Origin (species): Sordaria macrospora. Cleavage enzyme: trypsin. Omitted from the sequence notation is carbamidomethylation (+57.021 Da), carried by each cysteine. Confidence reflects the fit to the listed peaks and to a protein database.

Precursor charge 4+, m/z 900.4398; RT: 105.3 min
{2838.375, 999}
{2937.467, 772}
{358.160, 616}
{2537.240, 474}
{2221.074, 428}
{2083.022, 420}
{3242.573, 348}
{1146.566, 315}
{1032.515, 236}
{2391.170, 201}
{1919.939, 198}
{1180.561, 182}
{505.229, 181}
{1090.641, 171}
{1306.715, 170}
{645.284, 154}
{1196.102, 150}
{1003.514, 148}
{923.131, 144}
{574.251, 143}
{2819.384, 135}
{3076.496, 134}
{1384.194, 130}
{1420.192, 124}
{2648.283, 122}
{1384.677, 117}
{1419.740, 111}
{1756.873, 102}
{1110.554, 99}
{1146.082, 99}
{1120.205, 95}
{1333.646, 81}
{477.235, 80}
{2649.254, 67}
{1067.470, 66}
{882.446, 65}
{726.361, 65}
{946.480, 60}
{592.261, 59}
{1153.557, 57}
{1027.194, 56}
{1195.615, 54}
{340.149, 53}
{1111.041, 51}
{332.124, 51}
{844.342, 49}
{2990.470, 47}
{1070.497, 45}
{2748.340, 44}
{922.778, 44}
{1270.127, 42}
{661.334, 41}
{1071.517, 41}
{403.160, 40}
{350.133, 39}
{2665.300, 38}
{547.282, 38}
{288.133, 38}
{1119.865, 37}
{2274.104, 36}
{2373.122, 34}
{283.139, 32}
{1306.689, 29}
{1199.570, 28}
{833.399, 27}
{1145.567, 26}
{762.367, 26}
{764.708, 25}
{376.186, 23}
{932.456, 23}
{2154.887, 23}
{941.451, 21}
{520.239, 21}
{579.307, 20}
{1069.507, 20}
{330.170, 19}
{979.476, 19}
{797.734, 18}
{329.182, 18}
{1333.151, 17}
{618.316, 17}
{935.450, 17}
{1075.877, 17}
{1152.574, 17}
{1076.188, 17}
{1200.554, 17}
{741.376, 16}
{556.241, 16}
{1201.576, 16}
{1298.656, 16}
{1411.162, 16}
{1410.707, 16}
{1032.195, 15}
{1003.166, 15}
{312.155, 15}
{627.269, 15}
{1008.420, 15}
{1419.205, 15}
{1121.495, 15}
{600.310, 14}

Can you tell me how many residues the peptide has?
Its length is 31 residues.

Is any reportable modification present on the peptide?
Reportable modification: yes; acetylation on the N-terminus.

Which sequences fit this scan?
(+42.01)-SLDFSAVATQFVAHYYSTFDTDRKNLAGLYR
Chance of being right: 0.90

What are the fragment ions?
1090.641	y9+
1306.715	y11+
1756.873	y15+
1919.939	y16+
2083.022	y17+
1110.554	y18++
1146.082	y19++
1195.615	y20++
2537.240	y21+
2665.300	y22+
1333.151	y22++
922.778	y23+++
1419.205	y24++
946.480	y24+++
979.476	y25+++
1003.166	y26+++
1032.195	y27+++
358.160	b3+
505.229	b4+
592.261	b5+
762.367	b7+
833.399	b8+
2274.104	y19-NH3+
2373.122	y20-NH3+
2648.283	y22-NH3+
2748.340	y23-H2O+
2819.384	y24-H2O+
1410.707	y24-NH3++
2990.470	y26-NH3+
3076.496	y27-H2O+
340.149	b3-H2O+
574.251	b5-H2O+
645.284	b6-H2O+
330.170	a3+
477.235	a4+
329.182	int SAVA
332.124	int DFS-H2O
350.133	int DFS
376.186	int LDF
Apparently also in the isolation window: FYTERDPSAIPWSETGADYIVESTGVFTTTEK [z=4] - y6+ 726.361, b9+ 1067.470, b10+ 1180.561, y11+ 1199.570